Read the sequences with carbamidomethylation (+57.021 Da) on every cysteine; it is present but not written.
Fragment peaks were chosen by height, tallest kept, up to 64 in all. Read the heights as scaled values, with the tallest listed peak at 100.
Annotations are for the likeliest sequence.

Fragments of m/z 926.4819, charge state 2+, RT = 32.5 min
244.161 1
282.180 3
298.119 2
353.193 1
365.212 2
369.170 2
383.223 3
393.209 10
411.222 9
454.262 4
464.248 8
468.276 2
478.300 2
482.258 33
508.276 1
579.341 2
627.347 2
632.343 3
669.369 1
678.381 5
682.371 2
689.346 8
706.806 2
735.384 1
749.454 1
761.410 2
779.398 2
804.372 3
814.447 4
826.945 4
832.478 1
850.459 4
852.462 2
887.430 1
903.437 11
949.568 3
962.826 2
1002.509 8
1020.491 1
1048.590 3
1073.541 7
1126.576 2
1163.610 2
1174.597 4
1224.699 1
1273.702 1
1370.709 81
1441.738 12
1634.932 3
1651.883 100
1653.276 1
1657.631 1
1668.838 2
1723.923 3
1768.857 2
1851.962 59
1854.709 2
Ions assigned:
mz,ion
244.161,y2 +PK
689.346,y7
804.372,y8 +D
903.437,y9 +V
1002.509,y10 +V
1073.541,y11 +A
1174.597,y12 +T
1370.709,y14 +PV
1441.738,y15 +A
1651.883,y17 +PL
411.222,b4
482.258,b5 +A
678.381,b7 +PV
850.459,b9 +TA
1048.590,b11 +VV
1163.610,b12 +D
393.209,b4-18
464.248,b5-18
761.410,b8-18
454.262,a5
1851.962,precursor
282.180,int(APL)
468.276,int(PVTAV)
478.300,int(PLAPV)
Peptide: EAPLAPVTAVVDGTSEAPK
Match confidence: 99%
Next best: -
PTMs: none
Chemical formula: C81H134N20O29
Theoretical neutral mass: 1850.9626 Da
Error: -7.2 ppm
Matched intensity: 85%
Bonds covered: 10 of 18
Species: Periconia digitata
Precursor neutral mass: 1850.949 Da
Cleavage: one end was not made by the enzyme
Order not fixed by the main ion series: E1-A2, P3-L4, P6-V7, G13-A17, P18-K19

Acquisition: Species sampled: Periconia digitata. Sample details: strain: Y3 (CNCM I-4278); material: mycelium. Cleaved with trypsin. Spectra were acquired on timsTOF Pro.